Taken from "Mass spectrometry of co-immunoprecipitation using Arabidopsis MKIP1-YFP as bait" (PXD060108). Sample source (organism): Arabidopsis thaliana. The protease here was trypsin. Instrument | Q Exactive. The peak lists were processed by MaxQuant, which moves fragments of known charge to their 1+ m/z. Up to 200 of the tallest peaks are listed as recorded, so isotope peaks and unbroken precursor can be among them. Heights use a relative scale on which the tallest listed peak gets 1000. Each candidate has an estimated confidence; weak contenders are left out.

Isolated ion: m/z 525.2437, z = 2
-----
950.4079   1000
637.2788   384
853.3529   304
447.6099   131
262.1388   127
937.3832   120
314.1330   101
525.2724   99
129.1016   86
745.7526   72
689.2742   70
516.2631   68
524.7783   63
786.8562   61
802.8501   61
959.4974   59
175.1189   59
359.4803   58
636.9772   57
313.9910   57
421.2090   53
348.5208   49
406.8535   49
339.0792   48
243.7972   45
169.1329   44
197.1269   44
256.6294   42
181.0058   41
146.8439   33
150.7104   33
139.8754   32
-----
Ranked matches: {"VPDTPYDDK": "99%"}
PTMs: none
Calculated mass: 1048.4713 Da
Precursor mass error: +1.5 ppm
Intensity explained: 61%
Bonds covered: 4 of 8
Observed mass: 1048.473 Da
Order not shown by the fragments: D3-T4, P5-D7, D8-K9
Peak annotations: 950.41 [y8] | 637.28 [y5] | 853.35 [y7] | 262.14 [y2] | 314.13 [int(PDT)] | 129.10 [y1-H2O] | 689.27 [int(PDTPYD)] | 169.13 [a2] | 197.13 [b2]